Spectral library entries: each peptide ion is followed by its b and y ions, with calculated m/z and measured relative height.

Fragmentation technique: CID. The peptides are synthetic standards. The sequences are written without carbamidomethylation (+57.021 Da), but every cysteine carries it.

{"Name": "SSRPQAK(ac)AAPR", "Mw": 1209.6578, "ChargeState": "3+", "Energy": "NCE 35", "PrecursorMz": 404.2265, "ions": [[175.119, 5, "y1"], [207.627, 2, "y4^2"], [272.172, 17, "y2"], [278.646, 6, "b5^2"], [292.679, 25, "y5^2"], [314.164, 14, "b6^2"], [328.198, 25, "y6^2"], [331.172, 10, "b3"], [343.209, 40, "y3"], [392.227, 6, "y7^2"], [399.217, 31, "b7^2"], [414.246, 100, "y4"], [434.735, 63, "b8^2"], [440.754, 15, "y8^2"], [470.254, 16, "b9^2"], [518.804, 23, "y9^2"], [556.284, 14, "b5"], [562.320, 8, "y10^2"], [584.352, 11, "y5"], [627.321, 11, "b6"], [655.389, 5, "y6"], [797.426, 2, "b7"]]}

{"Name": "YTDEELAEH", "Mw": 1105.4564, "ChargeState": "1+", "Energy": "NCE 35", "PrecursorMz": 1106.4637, "ions": [[356.156, 14, "y3"], [380.145, 5, "b3"], [469.241, 27, "y4"], [509.188, 14, "b4"], [598.283, 20, "y5"], [638.230, 10, "b5"], [727.326, 45, "y6"], [751.314, 22, "b6"], [822.352, 59, "b7"], [842.353, 21, "y7"], [943.400, 4, "y8"], [951.394, 100, "b8"]]}

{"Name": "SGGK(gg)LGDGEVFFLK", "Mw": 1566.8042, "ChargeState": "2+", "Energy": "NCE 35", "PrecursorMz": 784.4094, "ions": [[260.197, 5, "y2"], [407.265, 13, "y3"], [444.220, 19, "b4"], [554.334, 23, "y4"], [557.304, 48, "b5"], [614.326, 7, "b6"], [653.402, 13, "y5"], [654.815, 4, "b12^2"], [683.872, 14, "y11^2"], [711.357, 5, "b13^2"], [712.383, 19, "y12^2"], [729.353, 19, "b7"], [740.893, 4, "y13^2"], [839.466, 34, "y7"], [915.417, 7, "b9"], [954.493, 14, "y8"], [1011.515, 100, "y9"], [1014.485, 15, "b10"], [1124.599, 57, "y10"], [1161.553, 13, "b11"], [1308.622, 9, "b12"], [1421.706, 10, "b13"]]}

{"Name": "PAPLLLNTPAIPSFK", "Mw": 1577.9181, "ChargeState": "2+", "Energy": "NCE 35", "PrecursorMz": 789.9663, "ions": [[294.181, 3, "y2"], [379.234, 6, "b4"], [380.224, 1, "y7^2"], [381.213, 3, "y3"], [478.266, 80, "y4"], [492.318, 13, "b5"], [591.350, 3, "y5"], [600.853, 1, "y11^2"], [605.402, 17, "b6"], [662.387, 2, "y6"], [705.921, 100, "y13^2"], [719.445, 12, "b7"], [741.440, 7, "y14^2"], [759.440, 33, "y7"], [820.493, 12, "b8"], [860.488, 18, "y8"], [917.545, 3, "b9"], [974.531, 31, "y9"], [988.583, 4, "b10"], [1087.615, 28, "y10"], [1101.667, 63, "b11"], [1200.699, 9, "y11"], [1313.783, 2, "y12"], [1410.836, 4, "y13"], [1432.820, 2, "b14"]]}

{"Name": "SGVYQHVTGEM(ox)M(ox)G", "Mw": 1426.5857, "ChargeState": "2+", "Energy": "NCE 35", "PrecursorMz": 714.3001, "ions": [[223.075, 7, "y2"], [244.129, 3, "b3"], [370.110, 40, "y3"], [407.193, 3, "b4"], [499.153, 4, "y4"], [511.208, 4, "y9^2"], [535.251, 6, "b5"], [556.174, 59, "y5"], [592.739, 37, "y10^2"], [603.266, 19, "b11^2"], [642.273, 7, "y11^2"], [657.222, 39, "y6"], [670.784, 2, "y12^2"], [672.310, 11, "b6"], [676.784, 63, "b12^2"], [756.290, 9, "y7"], [771.378, 43, "b7"], [872.426, 100, "b8"], [893.349, 21, "y8"], [929.448, 16, "b9"], [1021.408, 10, "y9"], [1058.490, 62, "b10"], [1184.471, 12, "y10"], [1205.526, 32, "b11"]]}

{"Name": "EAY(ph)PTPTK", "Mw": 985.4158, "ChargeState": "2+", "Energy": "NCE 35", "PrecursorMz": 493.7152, "ions": [[147.113, 2, "y1"], [248.160, 3, "y2"], [345.213, 100, "y3"], [393.675, 23, "y6^2"], [429.194, 1, "y7^2"], [444.117, 6, "b3"], [446.261, 5, "y4"], [543.314, 54, "y5"], [786.343, 6, "y6"]]}

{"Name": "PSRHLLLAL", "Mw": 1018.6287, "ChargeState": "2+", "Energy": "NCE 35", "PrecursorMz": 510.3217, "ions": [[185.092, 3, "b2"], [203.139, 3, "y2"], [296.172, 1, "b5^2"], [316.223, 2, "y3"], [352.714, 14, "b6^2"], [409.256, 59, "b7^2"], [429.307, 2, "y4"], [444.774, 100, "b8^2"], [478.252, 2, "b4"], [591.336, 6, "b5"], [704.420, 14, "b6"], [817.504, 6, "b7"], [888.541, 1, "b8"]]}

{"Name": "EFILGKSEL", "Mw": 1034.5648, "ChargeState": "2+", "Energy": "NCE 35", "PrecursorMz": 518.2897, "ions": [[261.145, 2, "y2"], [277.118, 11, "b2"], [323.692, 1, "y6^2"], [344.705, 2, "b6^2"], [348.177, 4, "y3"], [380.234, 9, "y7^2"], [390.202, 12, "b3"], [452.742, 12, "b8^2"], [453.768, 5, "y8^2"], [476.271, 13, "y4"], [503.286, 12, "b4"], [533.293, 100, "y5"], [560.308, 1, "b5"], [646.377, 43, "y6"], [688.403, 2, "b6"], [759.461, 14, "y7"], [775.435, 1, "b7"], [904.477, 8, "b8"]]}